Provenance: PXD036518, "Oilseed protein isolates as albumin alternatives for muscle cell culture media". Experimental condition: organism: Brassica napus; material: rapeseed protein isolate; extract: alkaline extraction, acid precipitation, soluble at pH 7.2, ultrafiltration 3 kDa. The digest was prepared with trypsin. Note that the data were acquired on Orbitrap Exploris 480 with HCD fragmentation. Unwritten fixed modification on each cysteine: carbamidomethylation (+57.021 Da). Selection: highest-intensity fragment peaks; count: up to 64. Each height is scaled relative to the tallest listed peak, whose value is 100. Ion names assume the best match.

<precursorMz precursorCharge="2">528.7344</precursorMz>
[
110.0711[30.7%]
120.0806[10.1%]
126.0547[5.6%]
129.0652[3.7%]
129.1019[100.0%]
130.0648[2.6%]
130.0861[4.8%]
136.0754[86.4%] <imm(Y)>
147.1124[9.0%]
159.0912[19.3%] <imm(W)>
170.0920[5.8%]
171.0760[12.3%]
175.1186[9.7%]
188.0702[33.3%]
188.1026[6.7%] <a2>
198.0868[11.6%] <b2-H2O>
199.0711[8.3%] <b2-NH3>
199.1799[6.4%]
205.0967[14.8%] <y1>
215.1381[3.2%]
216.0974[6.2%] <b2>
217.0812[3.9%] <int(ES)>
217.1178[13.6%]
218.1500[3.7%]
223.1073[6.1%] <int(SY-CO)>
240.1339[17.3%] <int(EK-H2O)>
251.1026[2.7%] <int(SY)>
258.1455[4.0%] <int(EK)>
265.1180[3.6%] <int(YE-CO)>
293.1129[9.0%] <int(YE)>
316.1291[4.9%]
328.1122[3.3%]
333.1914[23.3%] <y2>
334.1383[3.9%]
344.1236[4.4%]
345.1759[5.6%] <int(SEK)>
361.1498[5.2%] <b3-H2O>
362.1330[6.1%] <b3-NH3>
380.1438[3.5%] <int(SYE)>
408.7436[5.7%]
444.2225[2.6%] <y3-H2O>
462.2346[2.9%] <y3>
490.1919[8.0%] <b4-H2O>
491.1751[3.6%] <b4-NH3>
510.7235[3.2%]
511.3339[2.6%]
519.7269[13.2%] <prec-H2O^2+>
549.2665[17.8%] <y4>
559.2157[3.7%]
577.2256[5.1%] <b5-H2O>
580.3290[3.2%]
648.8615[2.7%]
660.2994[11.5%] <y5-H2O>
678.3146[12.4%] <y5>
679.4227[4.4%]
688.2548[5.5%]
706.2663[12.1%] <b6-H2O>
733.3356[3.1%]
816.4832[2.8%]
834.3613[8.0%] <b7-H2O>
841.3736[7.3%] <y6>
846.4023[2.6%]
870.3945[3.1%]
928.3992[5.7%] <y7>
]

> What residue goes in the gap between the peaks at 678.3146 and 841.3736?
Gap 163.0590: tyrosine (Y), residue mass 163.0633.

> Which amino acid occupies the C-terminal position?
W, tryptophan.

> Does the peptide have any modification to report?
Modifications to report: none.

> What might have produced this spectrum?
QSYESEKW
Posterior probability: 99%

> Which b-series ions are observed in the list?
b2.

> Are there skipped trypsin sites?
1 altogether: after K7.

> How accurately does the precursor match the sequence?
The computed m/z is 528.7353; the error is therefore -1.6 ppm.

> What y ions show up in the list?
y1, y2, y3, y4, y5, y6 and y7.